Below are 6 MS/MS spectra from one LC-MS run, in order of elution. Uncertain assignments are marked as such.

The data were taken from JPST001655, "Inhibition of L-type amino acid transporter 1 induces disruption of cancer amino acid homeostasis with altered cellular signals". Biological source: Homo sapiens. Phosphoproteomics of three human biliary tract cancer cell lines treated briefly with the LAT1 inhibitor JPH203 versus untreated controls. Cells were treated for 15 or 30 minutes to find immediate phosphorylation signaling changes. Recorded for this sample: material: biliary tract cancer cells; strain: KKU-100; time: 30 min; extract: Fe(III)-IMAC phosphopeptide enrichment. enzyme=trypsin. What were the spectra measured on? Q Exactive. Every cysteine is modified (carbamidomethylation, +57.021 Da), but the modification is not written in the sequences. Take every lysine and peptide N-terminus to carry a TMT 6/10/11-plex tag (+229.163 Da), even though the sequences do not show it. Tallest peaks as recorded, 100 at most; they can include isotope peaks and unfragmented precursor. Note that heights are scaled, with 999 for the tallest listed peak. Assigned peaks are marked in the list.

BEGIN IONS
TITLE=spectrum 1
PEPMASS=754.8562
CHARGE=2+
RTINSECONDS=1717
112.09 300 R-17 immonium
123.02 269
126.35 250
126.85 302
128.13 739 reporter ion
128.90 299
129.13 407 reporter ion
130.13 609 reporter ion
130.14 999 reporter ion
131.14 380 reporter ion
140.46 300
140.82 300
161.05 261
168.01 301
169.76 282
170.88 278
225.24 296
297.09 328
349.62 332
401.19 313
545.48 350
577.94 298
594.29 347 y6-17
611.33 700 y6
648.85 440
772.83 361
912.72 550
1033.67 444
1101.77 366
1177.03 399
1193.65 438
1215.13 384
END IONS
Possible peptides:
1. GAGATSGS[Phospho]PPAGRN [0.40]
2. GAGAT[Phospho]SGSPPAGRN [0.10]
3. GAGATS[Phospho]GSPPAGRN [0.10]
The peaks do not settle the modification site.

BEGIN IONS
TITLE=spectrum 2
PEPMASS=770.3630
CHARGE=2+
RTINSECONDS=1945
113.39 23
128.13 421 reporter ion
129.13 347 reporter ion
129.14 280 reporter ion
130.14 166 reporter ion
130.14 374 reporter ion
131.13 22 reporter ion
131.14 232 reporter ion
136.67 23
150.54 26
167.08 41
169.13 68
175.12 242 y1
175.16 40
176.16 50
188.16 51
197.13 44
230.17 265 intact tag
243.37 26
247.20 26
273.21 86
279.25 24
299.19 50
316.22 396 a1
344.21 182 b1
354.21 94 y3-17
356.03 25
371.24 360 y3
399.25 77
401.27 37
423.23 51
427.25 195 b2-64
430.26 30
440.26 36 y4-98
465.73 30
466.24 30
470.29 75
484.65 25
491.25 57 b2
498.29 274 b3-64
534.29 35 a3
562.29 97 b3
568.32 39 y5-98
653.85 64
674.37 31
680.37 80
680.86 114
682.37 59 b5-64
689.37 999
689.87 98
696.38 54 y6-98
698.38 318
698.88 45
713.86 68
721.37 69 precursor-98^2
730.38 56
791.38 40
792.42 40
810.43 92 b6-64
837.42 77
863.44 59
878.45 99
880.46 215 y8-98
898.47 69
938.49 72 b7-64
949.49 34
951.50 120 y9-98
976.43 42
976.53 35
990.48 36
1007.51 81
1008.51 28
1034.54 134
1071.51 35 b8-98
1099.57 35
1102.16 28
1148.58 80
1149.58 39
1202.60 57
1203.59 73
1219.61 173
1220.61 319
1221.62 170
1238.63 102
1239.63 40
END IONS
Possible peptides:
1. NM[Oxidation]APSQQS[Phospho]PVR [0.98]
Modified residues: oxidation on M2 and phosphorylation on S8
Calculated mass: 1538.7115 Da
Source protein: Abl interactor 2 (ABI2, Q9NYB9)
Protein's organism: Homo sapiens

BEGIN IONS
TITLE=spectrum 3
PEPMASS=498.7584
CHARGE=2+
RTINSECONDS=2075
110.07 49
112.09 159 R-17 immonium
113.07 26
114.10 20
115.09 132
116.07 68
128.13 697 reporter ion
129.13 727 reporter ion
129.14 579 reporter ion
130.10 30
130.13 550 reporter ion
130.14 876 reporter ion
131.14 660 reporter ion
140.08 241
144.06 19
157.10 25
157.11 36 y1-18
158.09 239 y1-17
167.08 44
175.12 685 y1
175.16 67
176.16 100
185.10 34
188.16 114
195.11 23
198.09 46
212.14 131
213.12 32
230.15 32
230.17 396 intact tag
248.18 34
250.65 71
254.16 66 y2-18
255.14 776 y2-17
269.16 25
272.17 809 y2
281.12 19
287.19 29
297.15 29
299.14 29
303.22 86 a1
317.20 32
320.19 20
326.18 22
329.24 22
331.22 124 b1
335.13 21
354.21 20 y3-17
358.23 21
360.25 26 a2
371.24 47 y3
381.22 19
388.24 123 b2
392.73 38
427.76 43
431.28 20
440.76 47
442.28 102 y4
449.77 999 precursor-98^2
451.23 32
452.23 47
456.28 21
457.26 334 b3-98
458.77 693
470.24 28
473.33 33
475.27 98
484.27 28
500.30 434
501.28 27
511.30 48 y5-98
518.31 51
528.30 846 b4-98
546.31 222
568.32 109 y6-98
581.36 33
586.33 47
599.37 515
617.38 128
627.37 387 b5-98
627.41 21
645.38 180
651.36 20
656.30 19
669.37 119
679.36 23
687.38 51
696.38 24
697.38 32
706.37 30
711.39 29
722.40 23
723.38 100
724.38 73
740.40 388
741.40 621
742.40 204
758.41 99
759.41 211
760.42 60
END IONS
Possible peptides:
1. TGS[Phospho]AVPR [0.99]
Modified residues: phosphorylation on S3
Calculated mass: 995.5004 Da
Source protein: Thimet oligopeptidase (THOP1, P52888)
Protein's organism: Homo sapiens

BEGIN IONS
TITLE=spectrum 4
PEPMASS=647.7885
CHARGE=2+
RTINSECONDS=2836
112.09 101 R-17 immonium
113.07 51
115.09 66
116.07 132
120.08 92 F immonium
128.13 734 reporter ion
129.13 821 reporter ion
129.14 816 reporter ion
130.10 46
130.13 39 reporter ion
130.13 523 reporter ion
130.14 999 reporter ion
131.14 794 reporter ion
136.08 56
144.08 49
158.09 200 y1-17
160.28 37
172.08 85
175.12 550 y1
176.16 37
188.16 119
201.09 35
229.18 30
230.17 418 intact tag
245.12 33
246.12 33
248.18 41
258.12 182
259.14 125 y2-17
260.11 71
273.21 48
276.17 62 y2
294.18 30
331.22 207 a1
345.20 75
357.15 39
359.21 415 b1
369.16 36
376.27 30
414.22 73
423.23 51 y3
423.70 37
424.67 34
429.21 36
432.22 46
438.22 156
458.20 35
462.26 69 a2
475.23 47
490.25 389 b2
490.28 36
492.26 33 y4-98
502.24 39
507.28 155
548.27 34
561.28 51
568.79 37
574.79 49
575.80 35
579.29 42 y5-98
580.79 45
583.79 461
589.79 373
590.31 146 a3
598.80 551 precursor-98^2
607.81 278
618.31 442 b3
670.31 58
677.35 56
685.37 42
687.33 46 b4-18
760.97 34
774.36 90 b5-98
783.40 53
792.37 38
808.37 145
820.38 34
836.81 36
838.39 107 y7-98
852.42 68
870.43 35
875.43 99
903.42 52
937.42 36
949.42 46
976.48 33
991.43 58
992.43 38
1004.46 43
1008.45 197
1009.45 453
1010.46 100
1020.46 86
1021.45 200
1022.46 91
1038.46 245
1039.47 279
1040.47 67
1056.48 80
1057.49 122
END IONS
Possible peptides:
1. EMQSS[Phospho]FTR [0.85]
2. EMQS[Phospho]SFTR [0.15]
The peaks do not settle the modification site.
Modified residues: phosphorylation on S5
Calculated mass: 1293.5627 Da
Source protein: BRCA1-A complex subunit RAP80 (UIMC1, Q96RL1)
Protein's organism: Homo sapiens

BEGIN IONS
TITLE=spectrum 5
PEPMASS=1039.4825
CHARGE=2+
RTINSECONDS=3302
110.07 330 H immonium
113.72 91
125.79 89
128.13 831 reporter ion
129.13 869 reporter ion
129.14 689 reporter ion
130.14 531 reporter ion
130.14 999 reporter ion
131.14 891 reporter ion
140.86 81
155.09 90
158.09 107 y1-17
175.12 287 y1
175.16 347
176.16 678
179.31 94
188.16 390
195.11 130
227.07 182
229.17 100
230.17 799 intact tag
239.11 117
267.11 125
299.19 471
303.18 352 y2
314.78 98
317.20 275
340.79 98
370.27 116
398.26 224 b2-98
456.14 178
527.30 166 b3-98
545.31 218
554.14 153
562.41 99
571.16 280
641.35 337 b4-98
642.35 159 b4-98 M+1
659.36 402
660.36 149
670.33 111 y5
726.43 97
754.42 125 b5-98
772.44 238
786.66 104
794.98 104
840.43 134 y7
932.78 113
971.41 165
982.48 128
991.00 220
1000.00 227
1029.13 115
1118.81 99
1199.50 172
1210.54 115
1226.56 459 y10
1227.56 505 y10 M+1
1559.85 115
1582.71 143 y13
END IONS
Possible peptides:
1. S[Phospho]VENLPECGITHEQR [0.99]
Modified residues: phosphorylation on S1
Calculated mass: 2076.9503 Da
Source protein: Phosphatidylinositol 4-kinase beta (PI4KB, Q9UBF8)
Protein's organism: Homo sapiens

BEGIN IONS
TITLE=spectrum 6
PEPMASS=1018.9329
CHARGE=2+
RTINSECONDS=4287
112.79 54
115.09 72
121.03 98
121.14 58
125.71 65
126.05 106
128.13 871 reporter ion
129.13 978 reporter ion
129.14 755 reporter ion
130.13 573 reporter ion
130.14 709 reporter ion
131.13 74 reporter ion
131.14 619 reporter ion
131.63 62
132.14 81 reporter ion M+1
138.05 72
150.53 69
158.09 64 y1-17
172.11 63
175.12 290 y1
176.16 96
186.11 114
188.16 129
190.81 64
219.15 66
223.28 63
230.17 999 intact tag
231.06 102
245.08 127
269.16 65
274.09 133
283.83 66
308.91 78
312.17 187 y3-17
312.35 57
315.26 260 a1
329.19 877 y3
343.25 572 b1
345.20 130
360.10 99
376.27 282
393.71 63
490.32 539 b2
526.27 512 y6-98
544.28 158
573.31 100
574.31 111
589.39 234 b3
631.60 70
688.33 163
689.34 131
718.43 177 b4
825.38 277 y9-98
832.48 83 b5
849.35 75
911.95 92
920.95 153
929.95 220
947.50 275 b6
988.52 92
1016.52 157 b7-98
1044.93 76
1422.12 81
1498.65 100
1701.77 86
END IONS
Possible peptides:
1. LFVENDS[Phospho]PSDGGT[Phospho]PGR [0.65]
2. LFVENDS[Phospho]PS[Phospho]DGGTPGR [0.35]
The peaks do not settle the modification site.
Source protein: Retinoblastoma-like protein 2 (RBL2, Q08999)
Protein's organism: Homo sapiens